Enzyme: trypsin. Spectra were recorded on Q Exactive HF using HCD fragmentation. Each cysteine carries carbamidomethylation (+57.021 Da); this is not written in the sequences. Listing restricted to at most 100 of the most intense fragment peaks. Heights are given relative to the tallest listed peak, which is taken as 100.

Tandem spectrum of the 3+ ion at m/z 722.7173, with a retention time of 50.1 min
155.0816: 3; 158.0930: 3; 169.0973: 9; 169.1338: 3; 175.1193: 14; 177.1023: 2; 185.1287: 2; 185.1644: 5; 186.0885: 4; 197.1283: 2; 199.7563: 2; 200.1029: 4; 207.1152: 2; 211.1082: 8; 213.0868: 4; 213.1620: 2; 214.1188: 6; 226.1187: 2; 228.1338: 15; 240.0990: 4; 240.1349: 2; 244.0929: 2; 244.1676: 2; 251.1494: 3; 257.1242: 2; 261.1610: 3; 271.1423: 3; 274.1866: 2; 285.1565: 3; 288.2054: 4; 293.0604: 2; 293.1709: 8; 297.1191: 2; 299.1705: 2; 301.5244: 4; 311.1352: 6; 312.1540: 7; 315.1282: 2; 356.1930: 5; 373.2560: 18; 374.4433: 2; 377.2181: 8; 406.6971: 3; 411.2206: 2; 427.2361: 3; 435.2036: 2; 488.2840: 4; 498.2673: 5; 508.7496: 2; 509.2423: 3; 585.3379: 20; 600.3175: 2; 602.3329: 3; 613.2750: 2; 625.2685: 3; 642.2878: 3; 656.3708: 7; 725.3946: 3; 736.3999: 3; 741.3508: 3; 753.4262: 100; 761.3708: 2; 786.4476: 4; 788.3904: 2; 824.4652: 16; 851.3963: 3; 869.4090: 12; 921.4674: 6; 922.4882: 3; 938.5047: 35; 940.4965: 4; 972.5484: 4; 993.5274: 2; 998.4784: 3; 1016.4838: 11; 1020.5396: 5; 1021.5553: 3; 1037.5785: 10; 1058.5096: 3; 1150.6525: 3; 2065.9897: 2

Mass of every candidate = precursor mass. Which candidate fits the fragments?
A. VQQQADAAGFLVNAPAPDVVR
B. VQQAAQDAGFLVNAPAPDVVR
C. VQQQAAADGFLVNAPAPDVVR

Option B: VQQAAQDAGFLVNAPAPDVVR. Match counts for b and y ions: 18 for A, 20 for B and 17 for C.

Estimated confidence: 99%
Fragment ions: 175.1193 = y1; 274.1866 = y2; 373.2560 = y3; 488.2840 = y4; 585.3379 = y5; 293.1709 = y5++; 656.3708 = y6; 753.4262 = y7; 377.2181 = y7++; 824.4652 = y8; 938.5047 = y9; 1037.5785 = y10; 1150.6525 = y11; 228.1338 = b2; 356.1930 = b3; 427.2361 = b4; 498.2673 = b5; 741.3508 = b7; 869.4090 = b9; 1016.4838 = b10; 158.0930 = y1-NH3; 736.3999 = y7-NH3; 921.4674 = y9-NH3; 1020.5396 = y10-NH3; 211.1082 = b2-NH3; 851.3963 = b9-H2O; 998.4784 = b10-H2O; 169.0973 = int AP; 185.1644 = int LV-CO; 186.0885 = int NA; 200.1029 = int QA; 213.0868 = int PD; 213.1620 = int LV; 214.1188 = int VN; 240.1349 = int APA; 244.0929 = int QD; 257.1242 = int QQ; 261.1610 = int FL; 271.1423 = int QAA; 285.1565 = int VNA; 312.1540 = int PDV; 315.1282 = int AQD; 411.2206 = int PDVV